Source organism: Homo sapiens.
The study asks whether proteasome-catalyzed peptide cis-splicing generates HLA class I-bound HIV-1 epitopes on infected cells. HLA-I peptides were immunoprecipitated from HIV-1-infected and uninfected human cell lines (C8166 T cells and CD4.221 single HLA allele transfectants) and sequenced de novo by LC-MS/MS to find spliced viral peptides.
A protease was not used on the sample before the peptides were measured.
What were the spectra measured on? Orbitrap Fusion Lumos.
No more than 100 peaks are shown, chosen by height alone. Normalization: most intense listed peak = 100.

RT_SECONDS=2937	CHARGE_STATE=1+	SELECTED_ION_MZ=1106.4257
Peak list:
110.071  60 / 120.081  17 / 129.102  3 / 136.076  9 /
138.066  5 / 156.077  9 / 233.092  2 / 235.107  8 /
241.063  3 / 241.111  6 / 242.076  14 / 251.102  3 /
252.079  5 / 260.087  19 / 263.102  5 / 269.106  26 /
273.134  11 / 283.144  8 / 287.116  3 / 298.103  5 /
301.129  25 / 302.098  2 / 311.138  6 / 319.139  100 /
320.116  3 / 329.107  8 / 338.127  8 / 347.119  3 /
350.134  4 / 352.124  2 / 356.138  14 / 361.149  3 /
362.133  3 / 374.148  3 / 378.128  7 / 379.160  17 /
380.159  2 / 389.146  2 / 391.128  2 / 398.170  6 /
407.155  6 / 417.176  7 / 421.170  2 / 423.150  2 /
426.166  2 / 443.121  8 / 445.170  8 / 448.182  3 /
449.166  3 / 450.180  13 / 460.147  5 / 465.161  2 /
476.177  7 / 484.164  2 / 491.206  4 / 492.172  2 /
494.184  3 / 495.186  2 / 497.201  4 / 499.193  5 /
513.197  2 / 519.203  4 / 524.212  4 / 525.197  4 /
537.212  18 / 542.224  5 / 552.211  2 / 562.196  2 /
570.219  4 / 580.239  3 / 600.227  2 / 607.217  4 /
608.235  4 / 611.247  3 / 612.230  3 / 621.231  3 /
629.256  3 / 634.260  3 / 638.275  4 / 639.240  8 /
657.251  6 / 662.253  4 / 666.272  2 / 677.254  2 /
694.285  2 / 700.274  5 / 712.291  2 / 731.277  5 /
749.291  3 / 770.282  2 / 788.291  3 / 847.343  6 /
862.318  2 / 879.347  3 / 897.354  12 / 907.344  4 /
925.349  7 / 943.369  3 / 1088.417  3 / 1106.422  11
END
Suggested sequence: GSDFYSMHY
Match confidence: 99%
Modifications: none
Matched intensity: 67%
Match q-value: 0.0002
From protein: Archaemetzincin-2 (AMZ2, Q86W34)
Taxon: Homo sapiens
Peak labels: 110.07 immonium H; 120.08 immonium F; 136.08 immonium Y; 233.09 internal YS-H2O; 235.11 internal DF-CO; 241.11 internal MH-CO; 251.10 internal YS; 260.09 b3; 263.10 internal DF; 269.11 internal MH; 283.14 internal FY-CO; 301.13 y2-H2O; 311.14 internal FY; 319.14 y2; 338.13 internal SMH-H2O; 350.13 internal SDF; 356.14 internal SMH; 379.16 a4; 380.16 internal FYS-H2O; 389.15 b4-H2O; 398.17 internal FYS; 407.16 b4; 426.17 internal DFY; 450.18 y3; 513.20 internal SDFY; 519.20 y4-H2O; 537.21 y4; 542.22 a5; 552.21 b5-H2O; 570.22 b5; 629.26 a6; 639.24 b6-H2O; 657.25 b6; 700.27 y5; 770.28 b7-H2O; 788.29 b7; 847.34 y6; 897.35 a8; 907.34 b8-H2O; 925.35 b8; 1088.42 precursor-H2O; 1106.42 precursor